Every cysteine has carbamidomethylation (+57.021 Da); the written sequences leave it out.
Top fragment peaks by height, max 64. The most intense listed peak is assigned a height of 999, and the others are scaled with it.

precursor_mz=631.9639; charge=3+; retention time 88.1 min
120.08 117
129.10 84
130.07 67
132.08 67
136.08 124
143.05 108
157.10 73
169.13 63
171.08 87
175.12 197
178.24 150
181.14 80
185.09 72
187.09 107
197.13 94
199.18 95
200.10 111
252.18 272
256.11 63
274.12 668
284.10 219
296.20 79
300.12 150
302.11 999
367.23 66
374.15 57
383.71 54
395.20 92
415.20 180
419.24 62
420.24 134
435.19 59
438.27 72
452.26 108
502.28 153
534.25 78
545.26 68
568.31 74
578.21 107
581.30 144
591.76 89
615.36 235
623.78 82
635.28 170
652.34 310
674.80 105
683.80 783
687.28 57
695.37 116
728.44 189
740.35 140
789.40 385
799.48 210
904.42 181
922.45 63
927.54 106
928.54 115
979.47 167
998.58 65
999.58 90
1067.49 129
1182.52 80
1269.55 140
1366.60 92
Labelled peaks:
* 181.14 = y1 +R(+6)
* 252.18 = y2 +A
* 452.26 = y4 +AE
* 581.30 = y5 +E
* 652.34 = y6 +A
* 789.40 = y7 +H
* 395.20 = y7++
* 904.42 = y8 +D
* 1067.49 = y9 +Y
* 534.25 = y9++
* 1182.52 = y10 +D
* 591.76 = y10++
* 1269.55 = y11 +S
* 635.28 = y11++
* 1366.60 = y12 +P
* 683.80 = y12++
* 740.35 = y13++ +L
* 302.11 = b2 +DW
* 415.20 = b3 +I
* 674.80 = y12-H2O++
* 284.10 = b2-H2O
* 274.12 = a2
* 157.10 = internal PS-CO
* 185.09 = internal PS
* 300.12 = internal PSD
* 578.21 = internal PSDYD
* 136.08 = Y immonium
Top candidate: DWILPSDYDHAEAEAR(+6)
Certainty: very strong
Other contenders: none
Modified residues: a heavy SILAC label on R16; Precursor error: +3.3 ppm; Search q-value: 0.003; Protein's organism: Homo sapiens; Residues the ladder does not order: D1-W2, A13-E14

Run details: Organism of origin: Homo sapiens. Sample details: material: annulus fibrosus; clinical group: adolescent idiopathic scoliosis (young, non-degenerated); treatment: ex vivo explant culture with heavy arginine and lysine in hypoxia (1% oxygen); time: 7 days; medium: arginine- and lysine-free alpha-MEM with 10% dialysed FBS, Arg6 and Lys4. Proteins were digested with trypsin. Precursors were fragmented using HCD; instrument: Orbitrap Fusion Lumos.